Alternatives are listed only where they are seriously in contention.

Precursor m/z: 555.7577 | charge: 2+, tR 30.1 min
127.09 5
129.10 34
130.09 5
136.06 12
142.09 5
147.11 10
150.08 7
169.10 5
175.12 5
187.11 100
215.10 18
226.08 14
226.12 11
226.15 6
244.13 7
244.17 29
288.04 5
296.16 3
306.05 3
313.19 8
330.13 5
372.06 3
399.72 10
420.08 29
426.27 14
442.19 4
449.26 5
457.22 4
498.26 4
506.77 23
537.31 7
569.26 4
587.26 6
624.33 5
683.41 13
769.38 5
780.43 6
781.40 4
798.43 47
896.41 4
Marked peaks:
147.11 → y1
244.17 → y2
896.41 → y7
215.10 → b2
330.13 → b3
587.26 → b5
129.10 → y1-H2O
130.09 → y1-NH3
226.15 → y2-H2O
313.19 → y3-H3PO4
426.27 → y4-H3PO4
683.41 → y6-H3PO4
798.43 → y7-H3PO4
399.72 → y7-H3PO4^2+
449.26 → y8-H3PO4^2+
569.26 → b5-H2O
769.38 → b7-H3PO4
187.11 → a2
506.77 → p-H3PO4^2+
244.13 → DK internal
Candidate peptides:
* DVDKELS(ph)PK, 99%
Modifications: phosphorylation on S7
Formula: C44H76N11O20P
Calculated monoisotopic mass: 1109.5006 Da
Precursor error: +0.2 ppm
Share of listed intensity explained: 72%
Protein match: Clavesin-2 (Clvs2, Q8BG92)
Protein positions: 287-295
Precursor neutral mass: 1109.501 Da
Residues the ladder does not order: D1-V2, K4-E5, L6-S7

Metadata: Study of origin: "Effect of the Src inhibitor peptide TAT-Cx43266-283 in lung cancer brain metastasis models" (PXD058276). Species sampled: Mus musculus. Lysis in 8 M urea/HEPES with phosphatase inhibitors, reduction with DTT, alkylation with iodoacetamide, immobilized trypsin digestion, AssayMAP Bravo desalting and TiO2 phosphopeptide enrichment; LC-MS/MS on a Q Exactive. The sample: extract: phosphopeptides (titanium dioxide enrichment). Digest: trypsin. Mass spectrometer used: Q Exactive.